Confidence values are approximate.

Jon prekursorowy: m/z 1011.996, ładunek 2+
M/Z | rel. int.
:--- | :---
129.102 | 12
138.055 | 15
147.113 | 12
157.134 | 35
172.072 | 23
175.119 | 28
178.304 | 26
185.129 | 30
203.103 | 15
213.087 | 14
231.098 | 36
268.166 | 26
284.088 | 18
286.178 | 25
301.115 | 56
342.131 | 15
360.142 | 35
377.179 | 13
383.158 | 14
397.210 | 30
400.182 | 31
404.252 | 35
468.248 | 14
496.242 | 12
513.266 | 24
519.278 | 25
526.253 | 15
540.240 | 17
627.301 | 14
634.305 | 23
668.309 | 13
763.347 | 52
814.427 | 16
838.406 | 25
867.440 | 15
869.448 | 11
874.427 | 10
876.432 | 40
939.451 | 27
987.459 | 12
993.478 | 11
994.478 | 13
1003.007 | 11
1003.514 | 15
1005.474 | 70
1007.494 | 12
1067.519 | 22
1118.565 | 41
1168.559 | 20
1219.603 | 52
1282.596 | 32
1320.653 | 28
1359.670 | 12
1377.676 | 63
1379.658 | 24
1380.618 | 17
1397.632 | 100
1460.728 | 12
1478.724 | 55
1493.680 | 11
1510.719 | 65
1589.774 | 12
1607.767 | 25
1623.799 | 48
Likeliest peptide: GNEVLIDNTQTGLQYSDR
Reliability: 99%
Modified residues: none
Formula: C84H135N25O33
Matched intensity: 37%
Cleavages seen: 14 of 17
Residues the ladder does not order: G1-N2, G12-L13, S16-D17
Peak assignments: y12 = 1397.632, y13 = 1510.719, b3 = 301.115, y14 = 1623.799, y11 = 1282.596, b4 = 400.182, y1 = 175.119, y8 = 939.451, y7 = 838.406, b5 = 513.266, b2 = 172.072, y9 = 1067.519, y10 = 1168.559, b3-NH3 = 284.088, y12-NH3 = 1380.618, y4 = 540.240, b4-NH3 = 383.158, y3 = 377.179, y5 = 668.309, b5-NH3 = 496.242, y13-NH3 = 1493.680
Probably mixed in: ALTEETGTTIEIEDDGTVK (2+), giving y1 = 147.113, b2 = 185.129, b3 = 286.178, y4 = 404.252, y5 = 519.278, y6 = 634.305, y7 = 763.347, y8 = 876.432, y9 = 1005.474, y10 = 1118.565, y11 = 1219.603, y12 = 1320.653, y13 = 1377.676, y14 = 1478.724, y15 = 1607.767

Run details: The enzyme used for digestion was trypsin. MS/MS on Orbitrap Fusion Lumos, fragmentation by HCD.